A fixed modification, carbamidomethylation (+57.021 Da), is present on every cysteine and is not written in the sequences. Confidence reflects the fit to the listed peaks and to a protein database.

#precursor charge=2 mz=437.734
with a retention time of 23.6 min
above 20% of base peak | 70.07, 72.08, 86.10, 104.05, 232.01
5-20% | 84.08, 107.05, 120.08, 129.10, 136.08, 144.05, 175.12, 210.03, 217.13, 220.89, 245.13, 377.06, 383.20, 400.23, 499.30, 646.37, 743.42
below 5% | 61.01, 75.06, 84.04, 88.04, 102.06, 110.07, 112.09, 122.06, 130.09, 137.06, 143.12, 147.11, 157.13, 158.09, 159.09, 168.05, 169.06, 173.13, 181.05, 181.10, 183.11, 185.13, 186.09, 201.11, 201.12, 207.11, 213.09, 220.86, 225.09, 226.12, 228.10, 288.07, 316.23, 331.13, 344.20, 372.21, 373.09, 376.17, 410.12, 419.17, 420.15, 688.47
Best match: MPFVPQR, firm, 98%
Modifications: none | Cleavages seen: 5 of 6 | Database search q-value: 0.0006 | Residues whose order the peaks leave open: P5-Q6
Interpreted peaks: 70.07 = imm P, 72.08 = imm V, 84.04 = imm Q-NH3, 104.05 = imm M, 112.09 = imm R-NH3, 120.08 = imm F, 158.09 = y1-NH3, 175.12 = y1, 201.11 = a2, 217.13 = internal-PF-CO, 226.12 = internal-PQ, 245.13 = internal-PF, 344.20 = internal-PFV, 372.21 = y6^2, 376.17 = b3, 383.20 = y3-NH3, 400.23 = y3, 499.30 = y4, 646.37 = y5, 743.42 = y6

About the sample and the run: The enzyme used for digestion was trypsin. MS instrument: Q Exactive HF | fragmentation: HCD.